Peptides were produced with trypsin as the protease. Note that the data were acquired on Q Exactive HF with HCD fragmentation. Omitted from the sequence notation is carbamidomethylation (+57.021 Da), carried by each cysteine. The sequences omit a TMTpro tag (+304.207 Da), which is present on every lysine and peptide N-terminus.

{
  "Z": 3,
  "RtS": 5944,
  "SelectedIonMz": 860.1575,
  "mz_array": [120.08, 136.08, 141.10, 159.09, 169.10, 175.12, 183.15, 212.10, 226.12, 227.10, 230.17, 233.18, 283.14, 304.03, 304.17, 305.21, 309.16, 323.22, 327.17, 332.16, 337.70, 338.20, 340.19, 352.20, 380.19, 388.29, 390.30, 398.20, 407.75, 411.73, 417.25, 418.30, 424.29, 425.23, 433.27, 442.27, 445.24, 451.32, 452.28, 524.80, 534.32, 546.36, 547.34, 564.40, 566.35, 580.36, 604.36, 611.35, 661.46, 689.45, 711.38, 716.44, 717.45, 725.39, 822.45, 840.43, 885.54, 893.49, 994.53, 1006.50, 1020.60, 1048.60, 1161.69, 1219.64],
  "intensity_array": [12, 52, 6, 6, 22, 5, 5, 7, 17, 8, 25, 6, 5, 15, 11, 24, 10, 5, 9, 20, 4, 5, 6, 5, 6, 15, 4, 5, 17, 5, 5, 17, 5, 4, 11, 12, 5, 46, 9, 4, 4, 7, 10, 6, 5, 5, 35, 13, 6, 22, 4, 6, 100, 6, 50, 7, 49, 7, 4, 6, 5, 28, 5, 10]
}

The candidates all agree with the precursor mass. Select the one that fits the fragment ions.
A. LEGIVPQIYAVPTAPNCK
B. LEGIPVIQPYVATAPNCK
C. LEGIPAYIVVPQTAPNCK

C fits best. Matched b and y ions per candidate: 11 for A, 11 for B and 15 for C.

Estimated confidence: 0.99
Annotated peaks:
* 717.45 = b4
* 136.08 = imm(Y)
* 822.45 = y4
* 885.54 = b6
* 451.32 = y1
* 604.36 = b3
* 1048.60 = b7
* 305.21 = intact tag
* 689.45 = a4
* 169.10 = internal PA
* 332.16 = internal PAY
* 226.12 = internal PQ
* 418.30 = b1
* 611.35 = y2
* 309.16 = internal PQT-H2O
* 1219.64 = y8
* 547.34 = b2
* 327.17 = internal PQT
* 893.49 = y5
* 212.10 = internal PN
* 725.39 = y3
* 141.10 = internal PA-CO
* 1020.60 = a7
* 1161.69 = b8
* 445.24 = internal IPAY
* 283.14 = internal APN
* 411.73 = y4²⁺
* 398.20 = internal PQTA
* 390.30 = a1
* 994.53 = y6